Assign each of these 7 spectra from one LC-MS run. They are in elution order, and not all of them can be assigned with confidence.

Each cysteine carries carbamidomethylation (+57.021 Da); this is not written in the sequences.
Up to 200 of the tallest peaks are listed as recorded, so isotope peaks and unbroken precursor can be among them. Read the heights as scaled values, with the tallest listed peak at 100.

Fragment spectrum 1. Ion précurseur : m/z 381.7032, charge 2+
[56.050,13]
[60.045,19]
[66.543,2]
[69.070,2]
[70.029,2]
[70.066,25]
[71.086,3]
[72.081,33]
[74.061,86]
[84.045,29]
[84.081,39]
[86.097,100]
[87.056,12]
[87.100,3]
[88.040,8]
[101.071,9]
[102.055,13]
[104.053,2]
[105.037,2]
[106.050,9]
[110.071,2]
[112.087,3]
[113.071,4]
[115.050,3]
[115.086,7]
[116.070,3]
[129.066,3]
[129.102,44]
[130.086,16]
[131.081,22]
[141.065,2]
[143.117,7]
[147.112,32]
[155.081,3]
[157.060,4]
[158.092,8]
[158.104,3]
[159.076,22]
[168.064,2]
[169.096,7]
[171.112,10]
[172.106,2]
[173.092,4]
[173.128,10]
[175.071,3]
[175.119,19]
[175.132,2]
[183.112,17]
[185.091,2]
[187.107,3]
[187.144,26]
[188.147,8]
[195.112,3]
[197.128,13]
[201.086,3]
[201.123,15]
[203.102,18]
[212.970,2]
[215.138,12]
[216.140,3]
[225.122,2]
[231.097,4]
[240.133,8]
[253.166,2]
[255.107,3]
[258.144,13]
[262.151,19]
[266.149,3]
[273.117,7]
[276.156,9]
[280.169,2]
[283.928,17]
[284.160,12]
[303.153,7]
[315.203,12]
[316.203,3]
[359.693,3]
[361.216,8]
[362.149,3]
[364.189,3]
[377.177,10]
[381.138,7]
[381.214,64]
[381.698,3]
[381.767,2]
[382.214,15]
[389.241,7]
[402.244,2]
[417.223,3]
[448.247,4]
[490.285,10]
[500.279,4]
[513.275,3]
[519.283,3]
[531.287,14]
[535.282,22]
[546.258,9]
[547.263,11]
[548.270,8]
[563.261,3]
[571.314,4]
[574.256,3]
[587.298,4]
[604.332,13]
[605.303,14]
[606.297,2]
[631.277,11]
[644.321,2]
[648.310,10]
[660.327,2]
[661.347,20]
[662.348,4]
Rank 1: TGNTLEK, probability 0.99
Marked peaks: a1 (74.061) | immonium E-H2O (84.045) | immonium K-NH3 (84.081) | immonium L/I (86.097) | immonium N (87.056) | immonium L/I M+1 (87.100) | immonium E (102.055) | y1-H2O (129.102) | y1-NH3 (130.086) | a2 (131.081) | b2-H2O (141.065) | y1 (147.112) | b2 (159.076) | b3-H2O (255.107) | y2-H2O (258.144) | b3 (273.117) | y2 (276.156) | y3 (389.241) | y4 (490.285) | y5-NH3 (587.298) | y5 (604.332) | y6-NH3 (644.321) | y6 (661.347) | y6 M+1 (662.348)

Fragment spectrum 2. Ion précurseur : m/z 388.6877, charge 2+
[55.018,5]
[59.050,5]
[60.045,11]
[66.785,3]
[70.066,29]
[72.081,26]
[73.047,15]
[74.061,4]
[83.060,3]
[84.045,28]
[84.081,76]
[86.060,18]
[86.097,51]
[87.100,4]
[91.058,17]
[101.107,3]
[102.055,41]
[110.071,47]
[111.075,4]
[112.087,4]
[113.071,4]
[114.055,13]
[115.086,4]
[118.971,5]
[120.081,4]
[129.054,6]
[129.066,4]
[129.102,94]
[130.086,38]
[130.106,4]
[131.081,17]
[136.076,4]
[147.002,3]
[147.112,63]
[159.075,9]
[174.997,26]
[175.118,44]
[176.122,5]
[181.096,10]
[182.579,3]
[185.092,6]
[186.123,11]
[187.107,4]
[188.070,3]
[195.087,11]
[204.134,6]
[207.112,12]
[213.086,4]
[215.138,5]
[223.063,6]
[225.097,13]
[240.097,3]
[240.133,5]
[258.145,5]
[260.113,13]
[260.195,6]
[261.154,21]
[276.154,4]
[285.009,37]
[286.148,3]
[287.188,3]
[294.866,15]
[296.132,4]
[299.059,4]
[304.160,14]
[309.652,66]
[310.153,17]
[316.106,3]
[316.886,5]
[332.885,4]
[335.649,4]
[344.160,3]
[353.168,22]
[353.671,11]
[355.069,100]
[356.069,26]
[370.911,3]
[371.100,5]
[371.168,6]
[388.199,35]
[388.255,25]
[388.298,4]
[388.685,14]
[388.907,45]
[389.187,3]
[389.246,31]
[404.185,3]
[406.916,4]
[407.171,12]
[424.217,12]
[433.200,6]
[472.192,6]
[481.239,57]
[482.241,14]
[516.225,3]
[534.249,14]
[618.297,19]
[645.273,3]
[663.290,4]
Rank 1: ASHGYGGK, probability 0.99
Marked peaks: immonium S (60.045) | immonium K-NH3 (84.081) | immonium K (101.107) | immonium H (110.071) | immonium H M+1 (111.075) | y1-H2O (129.102) | y1-NH3 (130.086) | y1-H2O M+1 (130.106) | a2 (131.081) | immonium Y (136.076) | y1 (147.112) | b2 (159.075) | y2-H2O (186.123) | y2-NH3 (187.107) | y2 (204.134) | y3 (261.154) | b3 (296.132) | y6^2 (309.652) | y6^2 M+1 (310.153) | y7-H2O^2 (344.160) | y7^2 (353.168) | y7^2 M+1 (353.671) | precursor^2 (388.685) | precursor^2 M+1 (389.187) | y4 (424.217) | y5 (481.239) | y5 M+1 (482.241) | y6 (618.297)

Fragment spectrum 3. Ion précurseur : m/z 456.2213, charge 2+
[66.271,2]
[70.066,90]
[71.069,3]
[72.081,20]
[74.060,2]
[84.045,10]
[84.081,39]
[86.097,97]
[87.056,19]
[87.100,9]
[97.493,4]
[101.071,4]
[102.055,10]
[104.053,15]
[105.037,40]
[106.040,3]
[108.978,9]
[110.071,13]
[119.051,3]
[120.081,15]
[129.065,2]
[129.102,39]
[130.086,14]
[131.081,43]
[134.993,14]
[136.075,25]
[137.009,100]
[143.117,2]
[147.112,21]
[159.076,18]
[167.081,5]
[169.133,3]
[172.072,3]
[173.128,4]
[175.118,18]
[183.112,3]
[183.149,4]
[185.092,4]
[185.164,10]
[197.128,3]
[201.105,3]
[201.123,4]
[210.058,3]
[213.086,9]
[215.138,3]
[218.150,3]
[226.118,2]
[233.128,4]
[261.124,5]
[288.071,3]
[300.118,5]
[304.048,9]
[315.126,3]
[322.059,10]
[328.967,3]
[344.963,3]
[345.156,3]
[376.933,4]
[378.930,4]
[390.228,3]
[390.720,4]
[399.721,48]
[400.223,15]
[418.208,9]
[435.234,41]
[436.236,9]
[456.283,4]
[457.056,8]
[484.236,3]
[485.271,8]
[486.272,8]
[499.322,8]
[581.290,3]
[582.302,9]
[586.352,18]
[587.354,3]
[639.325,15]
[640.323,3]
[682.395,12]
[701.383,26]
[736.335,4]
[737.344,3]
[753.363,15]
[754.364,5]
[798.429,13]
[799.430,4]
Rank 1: SANGFPYR, probability 0.99
Marked peaks: immonium P (70.066) | immonium P M+1 (71.069) | immonium N (87.056) | immonium F (120.081) | a2 (131.081) | immonium Y (136.075) | b2 (159.076) | y1 (175.118) | y3-NH3 (418.208) | y3 (435.234) | y3 M+1 (436.236) | y4 (582.302) | y5 (639.325) | y5 M+1 (640.323) | y6-NH3 (736.335) | y6-NH3 M+1 (737.344) | y6 (753.363) | y6 M+1 (754.364)
Probable co-eluting peptide: LPDSPALAK, 2+, precursor 456.26. Ions: y1 (147.112) | y2 (218.150) | y5 (499.322) | b6 (581.290) | y6 (586.352) | y7 (701.383) | y8 (798.429)

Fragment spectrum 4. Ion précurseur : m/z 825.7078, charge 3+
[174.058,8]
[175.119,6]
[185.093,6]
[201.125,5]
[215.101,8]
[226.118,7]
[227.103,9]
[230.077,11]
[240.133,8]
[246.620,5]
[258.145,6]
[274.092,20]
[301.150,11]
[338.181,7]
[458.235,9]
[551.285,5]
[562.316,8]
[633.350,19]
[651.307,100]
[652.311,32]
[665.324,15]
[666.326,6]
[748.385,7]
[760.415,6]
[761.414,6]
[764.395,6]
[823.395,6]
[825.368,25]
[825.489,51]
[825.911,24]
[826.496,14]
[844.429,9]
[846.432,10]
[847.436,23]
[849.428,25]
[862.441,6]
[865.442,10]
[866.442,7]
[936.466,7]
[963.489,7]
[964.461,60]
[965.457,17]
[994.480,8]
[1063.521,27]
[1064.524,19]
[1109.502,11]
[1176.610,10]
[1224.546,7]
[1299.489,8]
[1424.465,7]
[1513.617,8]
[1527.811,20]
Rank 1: GGDVDDPENQNSALVDTDASGGLTK, probability 0.90
Marked peaks: y4-NH3^2 (201.125) | b3 (230.077) | y6 (562.316) | y7 (633.350) | y8 (748.385) | y9 (849.428) | y10 (964.461) | y10 M+1 (965.457) | y11 (1063.521) | y11 M+1 (1064.524) | y12 (1176.610) | b13 (1299.489)

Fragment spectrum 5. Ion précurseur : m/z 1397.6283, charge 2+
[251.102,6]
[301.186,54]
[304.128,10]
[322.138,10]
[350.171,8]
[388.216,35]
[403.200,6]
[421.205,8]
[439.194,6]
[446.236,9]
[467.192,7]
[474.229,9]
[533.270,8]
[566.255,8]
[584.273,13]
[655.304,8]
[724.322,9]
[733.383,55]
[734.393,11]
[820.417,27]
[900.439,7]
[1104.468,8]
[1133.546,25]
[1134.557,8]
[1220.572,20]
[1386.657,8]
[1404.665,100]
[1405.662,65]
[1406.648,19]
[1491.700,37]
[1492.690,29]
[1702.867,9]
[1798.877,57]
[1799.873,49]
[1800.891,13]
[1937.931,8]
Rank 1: AYSYVASSS[Phospho]PPLSPSSPSESPTFSPGK, probability 0.55 or AYSYVAS[Phospho]SSPPLSPSSPSESPTFSPGK, probability 0.20 or AYSYVASS[Phospho]SPPLSPSSPSESPTFSPGK, probability 0.10
The doubt is over which residue is modified.
Marked peaks (first sequence): YS internal (251.102) | y3 (301.186) | b3-H2O (304.128) | b3 (322.138) | SYV internal (350.171) | y4 (388.216) | SYVA internal (421.205) | b4-H2O (467.192) | b5-H2O (566.255) | b5 (584.273) | b6 (655.304) | b7-H2O (724.322) | y7 (733.383) | y8 (820.417) | y11 (1133.546) | y11 M+1 (1134.557) | y12 (1220.572) | y14-H2O (1386.657) | y14 (1404.665) | y14 M+1 (1405.662) | y15 (1491.700) | y18 (1798.877) | y18 M+1 (1799.873) | y18 M+2 (1800.891)

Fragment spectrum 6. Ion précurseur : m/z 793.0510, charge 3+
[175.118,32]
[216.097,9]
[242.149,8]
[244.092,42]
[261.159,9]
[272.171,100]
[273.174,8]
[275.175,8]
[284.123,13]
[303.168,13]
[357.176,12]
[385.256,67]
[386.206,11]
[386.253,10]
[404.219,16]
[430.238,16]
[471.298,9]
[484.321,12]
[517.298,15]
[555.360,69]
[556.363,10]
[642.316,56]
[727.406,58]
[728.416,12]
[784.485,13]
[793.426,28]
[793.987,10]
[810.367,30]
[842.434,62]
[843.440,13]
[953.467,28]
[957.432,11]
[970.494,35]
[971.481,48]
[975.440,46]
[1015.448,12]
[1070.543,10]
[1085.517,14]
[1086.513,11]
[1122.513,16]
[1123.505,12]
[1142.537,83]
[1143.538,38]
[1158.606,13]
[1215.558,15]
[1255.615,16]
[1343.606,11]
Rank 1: APGESTPTSFFIGDQDGDAVLPR, probability 0.99
Marked peaks: y1 (175.118) | DQ-CO internal (216.097) | DQ internal (244.092) | FI internal (261.159) | y2 (272.171) | y2 M+1 (273.174) | PGE internal (284.123) | y3 (385.256) | y4 (484.321) | y5 (555.360) | y5 M+1 (556.363) | y7 (727.406) | y7 M+1 (728.416) | b9-H2O (810.367) | y8 (842.434) | y8 M+1 (843.440) | y9-NH3 (953.467) | b10-H2O (957.432) | y9 (970.494) | b10 (975.440) | y10 (1085.517) | y10 M+1 (1086.513) | b11 (1122.513) | y11 (1142.537) | y11 M+1 (1143.538) | y12 (1255.615)

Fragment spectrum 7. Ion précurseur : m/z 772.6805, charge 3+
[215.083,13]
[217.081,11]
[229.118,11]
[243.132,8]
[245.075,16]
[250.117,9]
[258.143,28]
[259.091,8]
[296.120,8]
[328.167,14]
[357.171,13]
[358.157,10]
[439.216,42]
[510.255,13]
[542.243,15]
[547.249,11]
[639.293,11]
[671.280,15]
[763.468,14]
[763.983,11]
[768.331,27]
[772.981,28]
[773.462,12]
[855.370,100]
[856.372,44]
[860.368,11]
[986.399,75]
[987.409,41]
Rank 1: MTLSNPSELDELMSEEAYEK, probability 0.90
Marked peaks: b2-H2O (215.083) | SE internal (217.081) | LD internal (229.118) | EL internal (243.132) | DE internal (245.075) | y2-H2O (258.143) | EE internal (259.091) | b3-H2O (328.167) | ELD internal (358.157) | y3 (439.216) | y4 (510.255) | PSELD internal (542.243) | b5 (547.249) | y5 (639.293) | PSELDE internal (671.280) | y6 (768.331) | y7 (855.370) | y7 M+1 (856.372) | b8 (860.368) | y8 (986.399) | y8 M+1 (987.409)

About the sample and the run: The study covers Macaca mulatta and Rattus norvegicus. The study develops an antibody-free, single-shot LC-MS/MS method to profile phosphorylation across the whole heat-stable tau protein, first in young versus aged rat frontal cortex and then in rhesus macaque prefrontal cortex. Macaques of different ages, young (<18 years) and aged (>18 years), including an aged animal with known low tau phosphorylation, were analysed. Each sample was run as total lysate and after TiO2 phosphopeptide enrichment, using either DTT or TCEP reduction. Experimental condition: material: dorsolateral prefrontal cortex; time: 19.5 years of age; age group: aged, low tau phosphorylation; extract: heat-stable fraction, total lysate (unenriched). enzyme=trypsin. The data come from Q Exactive.